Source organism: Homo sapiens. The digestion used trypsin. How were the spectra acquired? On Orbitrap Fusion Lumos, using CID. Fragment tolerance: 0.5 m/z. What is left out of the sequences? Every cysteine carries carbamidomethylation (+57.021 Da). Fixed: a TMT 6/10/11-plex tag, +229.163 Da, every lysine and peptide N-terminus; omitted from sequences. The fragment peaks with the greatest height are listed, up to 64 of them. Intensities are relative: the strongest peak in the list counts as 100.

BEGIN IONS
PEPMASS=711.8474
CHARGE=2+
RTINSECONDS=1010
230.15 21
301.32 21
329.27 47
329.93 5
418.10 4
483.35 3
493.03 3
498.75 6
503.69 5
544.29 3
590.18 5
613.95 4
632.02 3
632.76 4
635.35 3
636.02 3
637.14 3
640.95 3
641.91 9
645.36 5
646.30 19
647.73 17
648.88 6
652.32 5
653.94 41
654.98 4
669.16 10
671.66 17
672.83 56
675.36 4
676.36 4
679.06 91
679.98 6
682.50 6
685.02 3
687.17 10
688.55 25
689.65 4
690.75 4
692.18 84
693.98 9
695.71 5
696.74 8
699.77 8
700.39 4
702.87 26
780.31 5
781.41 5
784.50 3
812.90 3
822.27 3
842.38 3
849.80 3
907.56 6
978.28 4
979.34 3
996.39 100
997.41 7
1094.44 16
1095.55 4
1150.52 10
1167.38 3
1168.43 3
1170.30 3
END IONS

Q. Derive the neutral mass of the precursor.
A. Computed: 1421.680 Da. Method: (m/z − 1.00728) × 2.

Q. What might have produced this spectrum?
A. VPGGLQGS[+79.9663]QDR
Est. probability: 99%

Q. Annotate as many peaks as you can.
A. y3 = 418.10; y10 = 1094.44; b1 = 329.27; b3 = 483.35; y5-H3PO4 = 544.29; y8-H3PO4 = 842.38; y10-H3PO4 = 996.39; b5-H2O = 635.35; b8-H3PO4 = 907.56; b10-H3PO4 = 1150.52; a1 = 301.32; precursor-H2O++ = 702.87; y10 isotope = 1095.55